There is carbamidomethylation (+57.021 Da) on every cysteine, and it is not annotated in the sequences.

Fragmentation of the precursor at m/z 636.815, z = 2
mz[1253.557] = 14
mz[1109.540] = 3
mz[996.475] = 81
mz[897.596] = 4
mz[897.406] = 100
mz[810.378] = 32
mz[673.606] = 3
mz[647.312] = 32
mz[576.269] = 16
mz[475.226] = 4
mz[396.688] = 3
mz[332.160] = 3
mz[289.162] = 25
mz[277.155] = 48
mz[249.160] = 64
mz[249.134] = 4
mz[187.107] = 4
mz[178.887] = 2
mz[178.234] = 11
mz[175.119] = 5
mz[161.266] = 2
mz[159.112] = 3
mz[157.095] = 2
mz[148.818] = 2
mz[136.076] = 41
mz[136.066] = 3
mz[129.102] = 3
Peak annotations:
- 136.076: imm. Y
- 159.112: internal-VS-CO
- 175.119: y(1)
- 187.107: internal-VS
- 249.160: a(2)
- 277.155: b(2)
- 289.162: y(2)
- 396.688: y(7)-H2O^2
- 475.226: y(4)
- 576.269: y(5)
- 647.312: y(6)
- 810.378: y(7)
- 897.406: y(8)
- 996.475: y(9)
ID: YLVSYATADNR (near certain)
Chemical formula: C56H85N15O19 | Theoretical neutral mass: 1271.6146 Da | Matched intensity: 89% | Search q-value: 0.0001 | Observed mass: 1271.615 Da

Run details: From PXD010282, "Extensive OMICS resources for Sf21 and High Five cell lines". Species listed for the study: Spodoptera frugiperda and Trichoplusia ni. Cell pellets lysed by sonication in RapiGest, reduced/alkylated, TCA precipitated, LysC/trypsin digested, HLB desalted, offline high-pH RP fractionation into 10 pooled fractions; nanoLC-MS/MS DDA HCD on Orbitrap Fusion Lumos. Conditions of this sample: strain: High Five; material: cells; extract: tryptic peptides, high pH reversed-phase prefractionated; method: MaxQuant Andromeda peak list, HCD FTMS. The sample was digested using trypsin. These are deconvoluted peaks, so an ion of higher charge, the precursor included, can appear at its 1+ m/z.